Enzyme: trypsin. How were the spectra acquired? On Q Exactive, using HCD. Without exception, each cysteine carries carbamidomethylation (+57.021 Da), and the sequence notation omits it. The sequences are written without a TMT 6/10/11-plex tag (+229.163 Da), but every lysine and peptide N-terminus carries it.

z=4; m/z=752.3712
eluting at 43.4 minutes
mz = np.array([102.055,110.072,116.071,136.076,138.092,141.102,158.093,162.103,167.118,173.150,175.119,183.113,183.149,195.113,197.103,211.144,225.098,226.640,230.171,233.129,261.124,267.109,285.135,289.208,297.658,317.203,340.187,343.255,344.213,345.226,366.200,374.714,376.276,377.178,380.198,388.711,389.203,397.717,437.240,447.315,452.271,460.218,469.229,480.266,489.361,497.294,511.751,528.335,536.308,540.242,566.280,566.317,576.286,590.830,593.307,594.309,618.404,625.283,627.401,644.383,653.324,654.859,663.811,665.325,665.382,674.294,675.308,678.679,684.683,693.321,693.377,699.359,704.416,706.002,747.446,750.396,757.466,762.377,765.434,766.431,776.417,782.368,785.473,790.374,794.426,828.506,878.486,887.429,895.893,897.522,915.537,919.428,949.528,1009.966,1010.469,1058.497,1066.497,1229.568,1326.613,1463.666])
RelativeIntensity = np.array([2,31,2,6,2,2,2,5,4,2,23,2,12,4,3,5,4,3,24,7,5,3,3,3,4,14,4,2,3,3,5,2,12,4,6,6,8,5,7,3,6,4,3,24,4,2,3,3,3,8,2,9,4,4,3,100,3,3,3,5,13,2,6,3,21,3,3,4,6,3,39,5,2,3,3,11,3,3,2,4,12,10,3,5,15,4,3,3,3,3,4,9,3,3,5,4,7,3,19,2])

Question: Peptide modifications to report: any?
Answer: Modifications to report: none.

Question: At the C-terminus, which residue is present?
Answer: R, arginine.

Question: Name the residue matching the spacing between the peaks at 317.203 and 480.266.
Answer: A gap of 163.063 fits tyrosine (Y), residue mass 163.063.

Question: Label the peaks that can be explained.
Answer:
mz,ion
175.119,y1 +R
377.178,y3 +SD
540.242,y4 +Y
653.324,y5 +I
782.368,y6 +E
919.428,y7 +H
460.218,y7++
1066.497,y8 +F
1229.568,y9 +Y
1326.613,y10 +P
663.811,y10++
1463.666,y11 +H
1009.966,y16++
1058.497,y17++ +P
706.002,y17+++
317.203,b1 +S
480.266,b2 +Y
594.309,b3 +N
693.377,b4 +V
794.426,b5 +T
158.093,y1-NH3
895.893,y14-H2O++
776.417,b5-H2O
289.208,a1
452.271,a2
566.317,a3
665.382,a4
766.431,a5
167.118,internal PP-CO
183.149,internal PI-CO
195.113,internal PP
197.103,internal SH-CO
211.144,internal PI
225.098,internal SH
233.129,internal PY-CO
261.124,internal PY
267.109,internal HE
285.135,internal FH
340.187,internal PIE
437.240,internal PPIE
469.229,internal PIEE
566.280,internal PPIEE
674.294,internal PYFHE
693.321,internal PIEESH
102.055,imm(E)
110.072,imm(H)
136.076,imm(Y)
230.171,whole tag
1010.469,y16++ isotope

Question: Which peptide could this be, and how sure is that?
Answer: SYNVTPPPIEESHPYFHEIYSDR
Est. probability: 99%
Next best: none found

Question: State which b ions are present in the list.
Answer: b1, b2, b3, b4 and b5.

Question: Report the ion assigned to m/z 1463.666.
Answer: The peak at m/z 1463.666 comes from y11, that is, the last 11 residues (HPYFHEIYSDR), charge 1+.

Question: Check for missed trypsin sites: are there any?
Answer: No, none.